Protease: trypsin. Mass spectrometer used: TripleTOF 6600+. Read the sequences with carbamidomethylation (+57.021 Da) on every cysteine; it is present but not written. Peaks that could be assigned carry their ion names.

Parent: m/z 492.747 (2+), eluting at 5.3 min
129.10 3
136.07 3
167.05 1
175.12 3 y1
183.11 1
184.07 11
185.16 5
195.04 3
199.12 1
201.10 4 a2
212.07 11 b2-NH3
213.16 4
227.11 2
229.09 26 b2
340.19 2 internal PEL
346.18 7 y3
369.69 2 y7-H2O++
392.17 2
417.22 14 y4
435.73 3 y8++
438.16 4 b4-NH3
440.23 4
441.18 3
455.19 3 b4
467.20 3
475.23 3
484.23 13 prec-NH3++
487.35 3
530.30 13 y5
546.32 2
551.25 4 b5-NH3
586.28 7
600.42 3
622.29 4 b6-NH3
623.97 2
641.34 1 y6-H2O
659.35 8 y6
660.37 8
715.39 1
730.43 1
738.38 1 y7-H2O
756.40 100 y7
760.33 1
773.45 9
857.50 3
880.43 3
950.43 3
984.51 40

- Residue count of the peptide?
  It has 9 residues.

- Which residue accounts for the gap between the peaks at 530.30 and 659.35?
  The spacing of 129.05 matches glutamate (E), whose residue mass is 129.04.

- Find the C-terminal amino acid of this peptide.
  Arginine (R)

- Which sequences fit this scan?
    NNPELAGNR 0.99

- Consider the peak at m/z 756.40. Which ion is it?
  m/z 756.40 is y7: the last 7 residues (PELAGNR), charge 1+.

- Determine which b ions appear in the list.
  b2 and b4.

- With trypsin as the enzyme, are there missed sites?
  Missed sites: 0.